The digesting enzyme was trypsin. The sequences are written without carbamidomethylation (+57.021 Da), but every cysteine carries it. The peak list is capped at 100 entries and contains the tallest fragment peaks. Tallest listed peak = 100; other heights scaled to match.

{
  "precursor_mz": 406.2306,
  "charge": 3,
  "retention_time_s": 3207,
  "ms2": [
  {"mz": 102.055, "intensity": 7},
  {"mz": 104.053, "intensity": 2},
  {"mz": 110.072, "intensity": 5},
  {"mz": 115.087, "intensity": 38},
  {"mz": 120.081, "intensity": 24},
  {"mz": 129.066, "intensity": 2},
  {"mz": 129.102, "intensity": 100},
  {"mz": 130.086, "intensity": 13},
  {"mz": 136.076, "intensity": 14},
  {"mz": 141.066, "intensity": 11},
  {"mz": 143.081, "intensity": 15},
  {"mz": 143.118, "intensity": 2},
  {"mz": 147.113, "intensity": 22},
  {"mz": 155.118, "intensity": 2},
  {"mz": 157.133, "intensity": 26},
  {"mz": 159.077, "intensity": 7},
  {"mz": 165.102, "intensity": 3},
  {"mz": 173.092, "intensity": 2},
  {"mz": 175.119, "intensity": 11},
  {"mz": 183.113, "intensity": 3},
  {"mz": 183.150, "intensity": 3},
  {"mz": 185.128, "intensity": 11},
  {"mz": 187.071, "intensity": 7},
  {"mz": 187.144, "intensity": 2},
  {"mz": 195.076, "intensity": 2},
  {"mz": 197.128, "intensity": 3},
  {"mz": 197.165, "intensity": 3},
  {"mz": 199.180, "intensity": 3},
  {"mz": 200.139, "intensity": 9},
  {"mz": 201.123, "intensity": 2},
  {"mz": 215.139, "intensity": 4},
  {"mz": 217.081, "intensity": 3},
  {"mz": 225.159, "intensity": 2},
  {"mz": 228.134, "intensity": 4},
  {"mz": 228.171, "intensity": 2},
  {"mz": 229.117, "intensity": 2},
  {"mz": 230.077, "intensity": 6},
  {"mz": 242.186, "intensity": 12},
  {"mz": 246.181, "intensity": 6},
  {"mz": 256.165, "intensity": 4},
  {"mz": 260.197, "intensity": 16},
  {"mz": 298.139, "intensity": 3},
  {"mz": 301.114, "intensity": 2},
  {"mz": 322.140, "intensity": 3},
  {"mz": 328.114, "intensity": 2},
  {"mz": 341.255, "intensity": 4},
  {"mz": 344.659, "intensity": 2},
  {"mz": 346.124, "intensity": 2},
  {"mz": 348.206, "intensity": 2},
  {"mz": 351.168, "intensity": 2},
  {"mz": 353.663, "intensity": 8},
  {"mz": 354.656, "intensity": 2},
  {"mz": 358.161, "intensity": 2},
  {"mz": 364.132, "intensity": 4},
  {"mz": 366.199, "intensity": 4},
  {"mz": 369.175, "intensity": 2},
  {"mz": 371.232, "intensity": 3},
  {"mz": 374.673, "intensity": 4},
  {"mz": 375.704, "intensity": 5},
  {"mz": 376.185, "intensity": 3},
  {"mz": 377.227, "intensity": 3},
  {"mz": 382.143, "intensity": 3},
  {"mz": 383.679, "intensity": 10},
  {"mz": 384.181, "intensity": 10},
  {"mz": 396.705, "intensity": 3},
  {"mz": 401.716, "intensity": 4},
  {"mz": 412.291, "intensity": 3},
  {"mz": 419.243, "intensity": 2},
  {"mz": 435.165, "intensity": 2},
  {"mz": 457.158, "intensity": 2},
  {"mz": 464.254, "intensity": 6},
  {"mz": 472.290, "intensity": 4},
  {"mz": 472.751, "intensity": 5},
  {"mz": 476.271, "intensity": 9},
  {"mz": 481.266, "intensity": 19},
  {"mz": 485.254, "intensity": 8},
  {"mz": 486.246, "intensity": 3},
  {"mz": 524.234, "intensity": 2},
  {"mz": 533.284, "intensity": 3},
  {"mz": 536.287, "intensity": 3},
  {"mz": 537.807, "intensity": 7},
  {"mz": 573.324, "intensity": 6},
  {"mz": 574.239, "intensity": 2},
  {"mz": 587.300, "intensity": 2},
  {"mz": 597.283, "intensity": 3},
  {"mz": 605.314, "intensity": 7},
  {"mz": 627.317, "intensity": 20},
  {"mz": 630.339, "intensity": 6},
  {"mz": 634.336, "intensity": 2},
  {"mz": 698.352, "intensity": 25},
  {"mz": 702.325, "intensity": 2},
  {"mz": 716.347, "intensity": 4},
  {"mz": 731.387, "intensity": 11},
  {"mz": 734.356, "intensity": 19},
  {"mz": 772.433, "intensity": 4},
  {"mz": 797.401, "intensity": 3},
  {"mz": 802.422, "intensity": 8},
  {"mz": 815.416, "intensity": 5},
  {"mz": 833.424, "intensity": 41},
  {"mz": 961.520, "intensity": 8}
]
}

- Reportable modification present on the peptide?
  No modifications to list.

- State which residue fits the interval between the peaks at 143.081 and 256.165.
  The gap comes to 113.084. The residue that fits is leucine or isoleucine (L/I), residue mass 113.084.

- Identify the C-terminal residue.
  Lysine, i.e. K.

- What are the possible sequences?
  AALKVEESELK (high, 99%)

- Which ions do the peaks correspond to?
  102.055 imm E, 115.087 a2, 129.102 y1-H2O, 130.086 y1-NH3, 143.081 b2, 147.113 y1, 228.171 a3, 242.186 y2-H2O, 256.165 b3, 260.197 y2, 328.114 internal EES-H2O, 341.255 internal LKV, 346.124 internal EES, 358.161 internal VEE, 371.232 y3-H2O, 412.291 internal ALKV, 472.751 y8-NH3++, 476.271 y4, 481.266 y8++, 537.807 y9++, 573.324 y10++, 587.300 y5-H2O, 605.314 y5, 716.347 y6-H2O, 734.356 y6, 815.416 y7-H2O, 833.424 y7, 961.520 y8

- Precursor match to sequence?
  Using the theoretical m/z of 406.2310, one obtains an error of -0.9 ppm.